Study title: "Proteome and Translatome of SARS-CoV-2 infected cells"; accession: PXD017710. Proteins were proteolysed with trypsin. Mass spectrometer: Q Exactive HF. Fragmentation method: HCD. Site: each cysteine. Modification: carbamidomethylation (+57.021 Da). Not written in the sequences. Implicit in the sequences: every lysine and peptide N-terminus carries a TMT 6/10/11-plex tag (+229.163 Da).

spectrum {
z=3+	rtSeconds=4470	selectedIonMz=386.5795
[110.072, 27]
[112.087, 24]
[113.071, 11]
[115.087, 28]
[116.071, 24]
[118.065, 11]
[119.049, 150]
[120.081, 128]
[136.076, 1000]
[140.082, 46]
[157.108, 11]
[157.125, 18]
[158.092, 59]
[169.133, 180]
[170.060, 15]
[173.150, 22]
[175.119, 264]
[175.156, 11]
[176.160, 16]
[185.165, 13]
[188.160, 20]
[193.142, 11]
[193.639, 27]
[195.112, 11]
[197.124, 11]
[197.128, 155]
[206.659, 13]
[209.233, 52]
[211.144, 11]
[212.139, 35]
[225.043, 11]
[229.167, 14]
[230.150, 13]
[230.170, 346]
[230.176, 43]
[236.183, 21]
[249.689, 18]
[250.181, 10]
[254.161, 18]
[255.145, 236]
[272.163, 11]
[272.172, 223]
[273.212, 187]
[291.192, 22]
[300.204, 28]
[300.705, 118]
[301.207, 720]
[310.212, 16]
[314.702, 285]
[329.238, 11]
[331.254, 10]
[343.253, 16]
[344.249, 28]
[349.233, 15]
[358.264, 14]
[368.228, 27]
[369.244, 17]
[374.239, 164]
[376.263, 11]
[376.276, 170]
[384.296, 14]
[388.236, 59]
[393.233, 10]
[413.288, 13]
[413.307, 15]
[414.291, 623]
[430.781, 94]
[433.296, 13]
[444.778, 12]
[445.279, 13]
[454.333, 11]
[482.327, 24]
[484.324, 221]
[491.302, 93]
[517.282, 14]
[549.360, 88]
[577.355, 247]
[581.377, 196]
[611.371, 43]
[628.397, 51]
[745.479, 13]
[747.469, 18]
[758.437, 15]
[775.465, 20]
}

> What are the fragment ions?
175.119	y1+
272.172	y2+
484.324	y4+
581.377	y5+
291.192	y5++
301.207	b1+
414.291	b2+
577.355	b3+
157.108	y1-H2O+
158.092	y1-NH3+
254.161	y2-H2O+
255.145	y2-NH3+
368.228	y3-NH3+
273.212	a1+
549.360	a3+
169.133	internal PV-CO
197.128	internal PV
211.144	internal IP
310.212	internal PVI
112.087	imm R-NH3
136.076	imm Y
230.170	cleaved tag

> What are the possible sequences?
ALYPVIPR
Estimated probability: 0.95